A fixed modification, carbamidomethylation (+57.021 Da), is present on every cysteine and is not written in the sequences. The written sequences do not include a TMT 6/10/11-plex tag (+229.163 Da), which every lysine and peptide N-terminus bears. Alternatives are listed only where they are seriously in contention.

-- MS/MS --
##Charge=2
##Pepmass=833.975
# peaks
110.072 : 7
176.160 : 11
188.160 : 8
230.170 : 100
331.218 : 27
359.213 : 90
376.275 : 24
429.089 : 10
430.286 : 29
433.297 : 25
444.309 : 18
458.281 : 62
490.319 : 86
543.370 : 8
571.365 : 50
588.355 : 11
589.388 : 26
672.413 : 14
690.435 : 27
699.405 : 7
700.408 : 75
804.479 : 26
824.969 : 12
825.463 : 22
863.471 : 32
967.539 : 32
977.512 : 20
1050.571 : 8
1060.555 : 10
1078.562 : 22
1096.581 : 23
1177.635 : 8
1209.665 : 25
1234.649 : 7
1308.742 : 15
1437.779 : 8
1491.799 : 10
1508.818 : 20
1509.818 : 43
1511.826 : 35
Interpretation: EVLEYNTVGGK (confidence 0.99)
Modifications: only the fixed ones | Chemical formula: C69[13C]8H125N15[15N]2O23 | Cleavages seen: 10 of 10 | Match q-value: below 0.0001 | Precursor neutral mass: 1665.935 Da | Order not fixed by the main ion series: none
Peaks accounted for:
mz,ion
230.170,tag ion
331.218,a_1
359.213,b_1
376.275,y_1
430.286,a_2
433.297,y_2
458.281,b_2
490.319,y_3
543.370,a_3
571.365,b_3
589.388,y_4
672.413,a_4
690.435,y_5
700.408,b_4
804.479,y_6
824.969,precursor-18^2+
825.463,precursor-17^2+
863.471,b_5
967.539,y_7
977.512,b_6
1050.571,a_7
1060.555,b_7-18
1078.562,b_7
1096.581,y_8
1177.635,b_8
1209.665,y_9
1234.649,b_9
1308.742,y_10

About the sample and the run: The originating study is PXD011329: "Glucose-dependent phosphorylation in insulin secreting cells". The sample derives from Rattus norvegicus. Proteolysis was carried out with trypsin. The mass spectrometer used for acquisition was LTQ Orbitrap Elite.